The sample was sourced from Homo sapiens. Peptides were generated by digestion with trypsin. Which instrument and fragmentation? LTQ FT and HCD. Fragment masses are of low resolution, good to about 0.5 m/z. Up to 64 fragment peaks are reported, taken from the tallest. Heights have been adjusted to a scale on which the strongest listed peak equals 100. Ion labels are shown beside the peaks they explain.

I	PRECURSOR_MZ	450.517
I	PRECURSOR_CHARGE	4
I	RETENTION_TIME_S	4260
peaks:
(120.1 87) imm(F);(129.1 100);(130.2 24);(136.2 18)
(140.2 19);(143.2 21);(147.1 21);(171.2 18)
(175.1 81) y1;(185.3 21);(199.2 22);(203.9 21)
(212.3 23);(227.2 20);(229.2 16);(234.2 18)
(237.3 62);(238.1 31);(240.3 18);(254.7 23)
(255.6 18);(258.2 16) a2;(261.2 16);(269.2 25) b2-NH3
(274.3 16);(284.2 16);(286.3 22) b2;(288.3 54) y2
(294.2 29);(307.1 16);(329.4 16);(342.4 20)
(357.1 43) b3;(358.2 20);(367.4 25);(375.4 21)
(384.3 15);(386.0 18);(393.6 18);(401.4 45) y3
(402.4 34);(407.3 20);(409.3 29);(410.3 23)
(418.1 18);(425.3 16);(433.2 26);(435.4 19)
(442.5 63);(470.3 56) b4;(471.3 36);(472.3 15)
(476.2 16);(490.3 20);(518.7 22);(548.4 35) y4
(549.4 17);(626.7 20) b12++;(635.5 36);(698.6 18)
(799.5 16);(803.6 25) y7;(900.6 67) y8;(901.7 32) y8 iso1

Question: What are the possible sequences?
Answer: ERAILSTKPPGTFLLR
Estimated probability: 99%

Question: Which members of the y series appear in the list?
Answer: y1, y2, y3, y4, y7 and y8.

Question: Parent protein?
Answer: Signal transducer and activator of transcription 3 (STAT3, P40763), residues 594 to 609.

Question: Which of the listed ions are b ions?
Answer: b2, b3, b4 and b12.